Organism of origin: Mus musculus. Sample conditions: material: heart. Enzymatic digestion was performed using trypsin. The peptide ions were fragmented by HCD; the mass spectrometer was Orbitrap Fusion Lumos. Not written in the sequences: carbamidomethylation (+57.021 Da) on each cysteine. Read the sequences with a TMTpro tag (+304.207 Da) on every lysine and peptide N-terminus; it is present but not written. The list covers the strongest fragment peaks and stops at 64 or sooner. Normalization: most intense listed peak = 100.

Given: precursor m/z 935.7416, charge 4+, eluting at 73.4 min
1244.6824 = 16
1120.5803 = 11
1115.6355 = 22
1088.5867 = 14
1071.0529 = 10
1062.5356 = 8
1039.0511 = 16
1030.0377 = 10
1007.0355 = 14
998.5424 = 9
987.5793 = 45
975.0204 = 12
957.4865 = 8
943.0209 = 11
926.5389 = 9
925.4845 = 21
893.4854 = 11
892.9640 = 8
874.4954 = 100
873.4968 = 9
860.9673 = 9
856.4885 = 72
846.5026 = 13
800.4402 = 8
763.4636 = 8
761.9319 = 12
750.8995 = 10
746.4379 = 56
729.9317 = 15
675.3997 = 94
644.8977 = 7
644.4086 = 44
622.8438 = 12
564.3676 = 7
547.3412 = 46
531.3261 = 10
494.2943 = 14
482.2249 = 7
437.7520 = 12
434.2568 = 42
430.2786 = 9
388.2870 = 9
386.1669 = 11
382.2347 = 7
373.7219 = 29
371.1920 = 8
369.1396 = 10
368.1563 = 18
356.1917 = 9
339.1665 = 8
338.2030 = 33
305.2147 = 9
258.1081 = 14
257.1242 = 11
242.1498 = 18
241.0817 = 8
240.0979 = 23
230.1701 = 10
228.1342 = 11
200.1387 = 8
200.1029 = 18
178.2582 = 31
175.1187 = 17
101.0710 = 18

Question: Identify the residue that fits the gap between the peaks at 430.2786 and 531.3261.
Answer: Gap 101.0475: threonine (T), residue mass 101.0477.

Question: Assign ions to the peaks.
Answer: 101.0710 imm(Q), 175.1187 y1, 200.1029 QA internal, 200.1387 QV-28 internal, 228.1342 QV internal, 240.0979 QE-18 internal, 242.1498 LQ internal, 257.1242 QQ internal, 258.1081 QE internal, 305.2147 intact tag, 356.1917 QQV internal, 368.1563 QEQ-18 internal, 371.1920 LQE internal, 386.1669 QEQ internal, 430.2786 y4, 434.2568 b1, 531.3261 y5, 547.3412 b2, 644.4086 y6, 644.8977 y9(2+), 675.3997 b3, 729.9317 y11-64(2+), 746.4379 b4, 761.9319 y11(2+), 846.5026 a5, 856.4885 y8, 860.9673 y13-64(2+), 874.4954 b5, 892.9640 y13(2+), 925.4845 y14-64(2+), 957.4865 y14(2+), 987.5793 b6, 1039.0511 y16-64(2+), 1062.5356 y16-17(2+), 1071.0529 y16(2+), 1088.5867 y17-64(2+), 1115.6355 b7, 1120.5803 y17(2+), 1244.6824 b8

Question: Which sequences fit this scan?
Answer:
1) ELQAQLQEQQVQVEM[Oxidation]DM[Oxidation]SKPDLTAALR 99%